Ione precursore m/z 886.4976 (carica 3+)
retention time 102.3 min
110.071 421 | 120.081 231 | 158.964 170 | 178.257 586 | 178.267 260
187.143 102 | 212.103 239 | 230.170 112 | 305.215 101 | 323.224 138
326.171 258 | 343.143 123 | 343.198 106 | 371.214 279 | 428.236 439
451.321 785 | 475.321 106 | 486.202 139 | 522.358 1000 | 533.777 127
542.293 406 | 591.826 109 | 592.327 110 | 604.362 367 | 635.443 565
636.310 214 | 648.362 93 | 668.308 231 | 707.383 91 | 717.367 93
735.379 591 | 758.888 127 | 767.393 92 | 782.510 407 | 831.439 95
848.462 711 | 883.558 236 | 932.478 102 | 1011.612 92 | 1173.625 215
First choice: IGVDNHVLPLDC[+57.0215]VTLQTFLAK[+304.2071] (confidence 0.99)
Modified residues: carbamidomethylation on C12 and a TMTpro tag on K21
Precursor mass error: +4.8 ppm
Explained intensity: 60%
Bonds covered: 11 of 20
Taxon: Mus musculus
Precursor neutral mass: 2656.471 Da
Residues whose order the peaks leave open: I1-H6, P9-D11, C12-T14
Labelled peaks:
mz,ion
522.358,y2
451.321,y1
848.462,b8
735.379,b7
635.443,y3
110.071,imm(H)
782.510,y4
326.171,internal PLD
883.558,y5
120.081,imm(F)
1173.625,b11
636.310,b6
486.202,internal PLDC[+57.0215]
343.198,internal TLQ
305.215,intact tag
831.439,b8-NH3
717.367,b7-H2O
1011.612,y6
767.393,b14 2+
707.383,a7

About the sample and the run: The sample was sourced from Mus musculus. The proteins underwent trypsin digestion. Measured on Orbitrap Fusion Lumos (HCD).